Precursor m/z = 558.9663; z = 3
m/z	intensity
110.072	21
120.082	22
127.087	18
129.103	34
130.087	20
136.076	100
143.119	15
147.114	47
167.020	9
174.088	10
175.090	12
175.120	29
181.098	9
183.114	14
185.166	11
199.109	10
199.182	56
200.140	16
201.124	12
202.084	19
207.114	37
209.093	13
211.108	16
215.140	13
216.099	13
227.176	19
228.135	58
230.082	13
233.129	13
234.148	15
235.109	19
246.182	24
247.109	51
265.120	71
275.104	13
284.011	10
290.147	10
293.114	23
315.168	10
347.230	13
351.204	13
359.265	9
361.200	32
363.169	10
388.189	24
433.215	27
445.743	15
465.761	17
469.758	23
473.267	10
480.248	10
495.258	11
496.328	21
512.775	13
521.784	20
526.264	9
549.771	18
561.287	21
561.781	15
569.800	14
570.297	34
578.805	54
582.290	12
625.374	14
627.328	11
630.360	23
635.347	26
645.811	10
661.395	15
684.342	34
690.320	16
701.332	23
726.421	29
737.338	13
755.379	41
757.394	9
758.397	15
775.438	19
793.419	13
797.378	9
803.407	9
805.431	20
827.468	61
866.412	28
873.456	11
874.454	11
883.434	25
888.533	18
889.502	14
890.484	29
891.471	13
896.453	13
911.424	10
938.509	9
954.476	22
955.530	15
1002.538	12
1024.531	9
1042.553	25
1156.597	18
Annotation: 147.114 y1+, 246.182 y2+, 359.265 y3+, 496.328 y4+, 625.374 y5+, 726.421 y6+, 827.468 y7+, 955.530 y8+, 1042.553 y9+, 521.784 y9++, 1156.597 y10+, 578.805 y10++, 635.347 y11++, 293.114 b2+, 129.103 y1-H2O+, 130.087 y1-NH3+, 938.509 y8-NH3+, 469.758 y8-NH3++, 512.775 y9-H2O++, 569.800 y10-H2O++, 570.297 y10-NH3++, 275.104 b2-H2O+, 388.189 b3-H2O+, 265.120 a2+, 315.168 int(INS), 110.072 imm(H), 136.076 imm(Y)
Best candidate: EYLINSQTTEHIVK - confident, 99%
PTMs: none
Calculated mass: 1673.8625 Da
Explained intensity: 37%
Bond coverage: 12 of 13
Precursor neutral mass: 1673.877 Da

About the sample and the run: Species sampled: Homo sapiens. The fragments were produced by HCD.